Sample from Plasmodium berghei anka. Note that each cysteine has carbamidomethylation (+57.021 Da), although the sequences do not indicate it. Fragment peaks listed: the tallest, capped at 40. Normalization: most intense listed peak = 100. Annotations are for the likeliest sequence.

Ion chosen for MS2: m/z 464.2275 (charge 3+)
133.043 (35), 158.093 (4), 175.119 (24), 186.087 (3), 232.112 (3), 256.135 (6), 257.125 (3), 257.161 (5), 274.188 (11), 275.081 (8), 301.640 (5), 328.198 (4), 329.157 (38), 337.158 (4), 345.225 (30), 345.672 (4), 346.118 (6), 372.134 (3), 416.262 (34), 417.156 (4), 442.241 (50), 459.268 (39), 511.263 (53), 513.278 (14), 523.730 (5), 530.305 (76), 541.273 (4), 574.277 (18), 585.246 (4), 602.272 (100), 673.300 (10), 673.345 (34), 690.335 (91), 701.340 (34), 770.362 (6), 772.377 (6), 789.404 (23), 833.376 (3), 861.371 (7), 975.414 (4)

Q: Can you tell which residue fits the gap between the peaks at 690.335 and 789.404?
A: The step is 99.069; valine (V) has residue mass 99.068 and matches it.

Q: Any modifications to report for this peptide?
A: Modifications to report: none.

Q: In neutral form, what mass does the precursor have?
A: From (m/z − 1.00728) × 3 we get 1389.661 Da.

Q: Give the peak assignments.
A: y1 +R 175.119, y2 +V 274.188, y3 +A 345.225, y4 +A 416.262, y5 +N 530.305, y6 +C 690.335, y6^2+ 345.672, y7 +V 789.404, b3 +RGD 329.157, b4 +L 442.241, b5 +C 602.272, b5^2+ 301.640, b6 +V 701.340, b7 +C 861.371, b8 +N 975.414, b9^2+ +A 523.730, y1-NH3 158.093, y2-NH3 257.161, y3-NH3 328.198, y5-NH3 513.278, y6-NH3^2+ 337.158, y7-NH3 772.377, b5-NH3 585.246, a5 574.277, a6 673.345, a7 833.376, int. NA 186.087, int. NAA 257.125, int. CN 275.081, int. CNA 346.118, int. CNAA 417.156, imm C(cam) 133.043

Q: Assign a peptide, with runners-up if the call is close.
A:
* RGDLCVCNAAVR [99%]

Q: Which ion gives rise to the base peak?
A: Peak m/z 602.272 -> b5: the first 5 residues (RGDLC), charge 1+.

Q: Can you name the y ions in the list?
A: y1, y2, y3, y4, y5, y6 and y7.